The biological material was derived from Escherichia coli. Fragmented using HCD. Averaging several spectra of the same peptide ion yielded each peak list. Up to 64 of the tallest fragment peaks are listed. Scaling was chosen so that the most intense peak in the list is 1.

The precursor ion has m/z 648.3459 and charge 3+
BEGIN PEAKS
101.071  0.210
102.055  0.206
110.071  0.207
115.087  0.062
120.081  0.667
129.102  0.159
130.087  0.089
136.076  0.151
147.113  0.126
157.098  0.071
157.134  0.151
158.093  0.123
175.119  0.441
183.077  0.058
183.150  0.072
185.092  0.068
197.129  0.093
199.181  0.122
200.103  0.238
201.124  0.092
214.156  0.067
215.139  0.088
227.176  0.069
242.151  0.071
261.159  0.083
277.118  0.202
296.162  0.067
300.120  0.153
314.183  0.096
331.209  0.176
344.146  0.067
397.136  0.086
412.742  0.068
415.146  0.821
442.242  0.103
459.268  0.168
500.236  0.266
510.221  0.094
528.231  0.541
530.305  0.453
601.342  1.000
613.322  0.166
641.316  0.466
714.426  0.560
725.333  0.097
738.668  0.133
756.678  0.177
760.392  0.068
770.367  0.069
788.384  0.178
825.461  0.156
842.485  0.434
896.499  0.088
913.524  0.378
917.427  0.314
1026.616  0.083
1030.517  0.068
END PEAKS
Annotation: 175.119 = y1 | 331.209 = y3 | 459.268 = y4 | 530.305 = y5 | 601.342 = y6 | 714.426 = y7 | 842.485 = y8 | 913.524 = y9 | 1026.616 = y10 | 185.092 = b2 | 300.120 = b3 | 415.146 = b4 | 528.231 = b5 | 641.316 = b6 | 788.384 = b7 | 917.427 = b8 | 1030.517 = b9 | 158.093 = y1-NH3 | 314.183 = y3-NH3 | 442.242 = y4-NH3 | 825.461 = y8-NH3 | 896.499 = y9-NH3 | 397.136 = b4-H2O | 510.221 = b5-H2O | 770.367 = b7-H2O | 157.098 = a2 | 500.236 = a5 | 613.322 = a6 | 760.392 = a7 | 199.181 = int IL-CO | 200.103 = int AQ | 214.156 = int QL-CO | 227.176 = int IL | 242.151 = int QL | 261.159 = int LF | 277.118 = int FE | 344.146 = int DDI | 101.071 = immonium Q | 102.055 = immonium E | 120.081 = immonium F
Putative peptide: PSDDILFEIAQLAAQGVR
P(correct): 99%
PTMs: none
Chemical formula: C86H139N23O28
Theoretical neutral mass: 1942.0160 Da
Intensity explained: 84%
Backbone bonds with an ion: 15 of 17
Protein's organism: Escherichia coli
Order not fixed by the main ion series: P1-S2, G16-V17